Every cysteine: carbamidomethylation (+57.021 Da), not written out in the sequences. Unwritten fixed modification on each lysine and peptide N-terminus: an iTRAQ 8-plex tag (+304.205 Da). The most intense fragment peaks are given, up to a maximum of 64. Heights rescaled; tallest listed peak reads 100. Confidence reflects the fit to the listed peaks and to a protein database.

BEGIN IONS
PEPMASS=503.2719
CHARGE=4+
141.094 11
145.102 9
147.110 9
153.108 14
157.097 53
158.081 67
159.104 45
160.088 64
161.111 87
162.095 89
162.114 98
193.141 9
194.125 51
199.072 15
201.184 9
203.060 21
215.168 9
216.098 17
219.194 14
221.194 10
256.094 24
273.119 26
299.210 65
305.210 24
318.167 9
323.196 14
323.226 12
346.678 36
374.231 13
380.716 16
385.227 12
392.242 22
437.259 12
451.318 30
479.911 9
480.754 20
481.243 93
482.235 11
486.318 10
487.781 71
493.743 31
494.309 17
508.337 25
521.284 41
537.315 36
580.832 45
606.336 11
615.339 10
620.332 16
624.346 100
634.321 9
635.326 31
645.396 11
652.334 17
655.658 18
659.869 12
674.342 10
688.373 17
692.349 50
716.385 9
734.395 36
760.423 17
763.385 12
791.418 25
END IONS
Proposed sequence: SENGASSVTIDHGK
How sure: 0.99
Next best: none in contention
Modifications: only the fixed ones | Chemical formula: C70[13C]14H140N24[15N]2O30 | Calculated mass: 2009.0639 Da | Error: -2.7 ppm | Matched intensity: 33% | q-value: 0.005 | Protein's organism: Phaeodactylum tricornutum | Observed mass: 2009.058 Da | Termini: one end was not made by the enzyme | Residues whose order the peaks leave open: none
Assigned peaks:
216.10,int GAS
305.21,intact tag
380.72,y4++
392.24,b1
437.26,y5++
451.32,y1
487.78,y6++
508.34,y2
521.28,b2
537.32,y7++
580.83,y8++
615.34,y9-H2O++
624.35,y9++
635.33,b3
645.40,y3
659.87,y10++
674.34,b4-H2O
688.37,y11++
692.35,b4
760.42,y4
763.39,b5

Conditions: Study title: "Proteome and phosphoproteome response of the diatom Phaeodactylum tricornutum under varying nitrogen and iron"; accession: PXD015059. Taxonomy: Phaeodactylum tricornutum. The sample: material: cells. The protease here was trypsin. Instrument | LTQ Orbitrap Velos.